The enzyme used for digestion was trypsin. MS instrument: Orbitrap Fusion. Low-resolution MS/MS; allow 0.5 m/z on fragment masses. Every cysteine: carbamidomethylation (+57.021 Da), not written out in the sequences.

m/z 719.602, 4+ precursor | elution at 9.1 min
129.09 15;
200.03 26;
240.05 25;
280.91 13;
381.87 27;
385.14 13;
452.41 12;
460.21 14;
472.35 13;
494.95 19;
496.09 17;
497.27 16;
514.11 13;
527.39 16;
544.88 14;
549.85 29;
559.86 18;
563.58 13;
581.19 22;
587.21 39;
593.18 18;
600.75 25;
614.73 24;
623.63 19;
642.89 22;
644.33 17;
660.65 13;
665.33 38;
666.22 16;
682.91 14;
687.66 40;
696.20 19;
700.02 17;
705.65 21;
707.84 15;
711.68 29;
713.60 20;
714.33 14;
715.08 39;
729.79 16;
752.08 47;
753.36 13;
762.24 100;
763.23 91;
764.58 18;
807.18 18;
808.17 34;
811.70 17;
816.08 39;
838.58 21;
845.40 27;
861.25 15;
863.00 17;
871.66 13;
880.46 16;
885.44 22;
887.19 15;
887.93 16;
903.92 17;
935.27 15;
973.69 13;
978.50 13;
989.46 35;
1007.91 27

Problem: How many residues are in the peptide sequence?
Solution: Peptide length = 23 residues.

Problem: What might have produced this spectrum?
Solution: AQQQPHHYQQQQQQQQVPPQHQR 99%

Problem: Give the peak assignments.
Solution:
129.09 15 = ?;
200.03 26 = b2;
240.05 25 = ?;
280.91 13 = ?;
381.87 27 = y6^2;
385.14 13 = ?;
452.41 12 = ?;
460.21 14 = ?;
472.35 13 = ?;
494.95 19 = ?;
496.09 17 = ?;
497.27 16 = ?;
514.11 13 = ?;
527.39 16 = ?;
544.88 14 = ?;
549.85 29 = ?;
559.86 18 = ?;
563.58 13 = ?;
581.19 22 = ?;
587.21 39 = b14^3;
593.18 18 = ?;
600.75 25 = ?;
614.73 24 = ?;
623.63 19 = ?;
642.89 22 = ?;
644.33 17 = ?;
660.65 13 = ?;
665.33 38 = y5;
666.22 16 = y5 iso1;
682.91 14 = ?;
687.66 40 = b11^2 or y11^2;
696.20 19 = ?;
700.02 17 = ?;
705.65 21 = ?;
707.84 15 = ?;
711.68 29 = ?;
713.60 20 = ?;
714.33 14 = ?;
715.08 39 = p-H2O^4;
729.79 16 = ?;
752.08 47 = b12^2;
753.36 13 = ?;
762.24 100 = y6;
763.23 91 = ?;
764.58 18 = ?;
807.18 18 = ?;
808.17 34 = ?;
811.70 17 = ?;
816.08 39 = b13^2;
838.58 21 = ?;
845.40 27 = ?;
861.25 15 = y7;
863.00 17 = ?;
871.66 13 = ?;
880.46 16 = ?;
885.44 22 = ?;
887.19 15 = ?;
887.93 16 = ?;
903.92 17 = ?;
935.27 15 = ?;
973.69 13 = ?;
978.50 13 = ?;
989.46 35 = y8;
1007.91 27 = b16^2

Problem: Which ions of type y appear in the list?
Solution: y5, y6, y7 and y8.

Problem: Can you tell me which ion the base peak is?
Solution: The ion at m/z 762.24 is y6, corresponding to the last 6 residues (PPQHQR), charge 1+.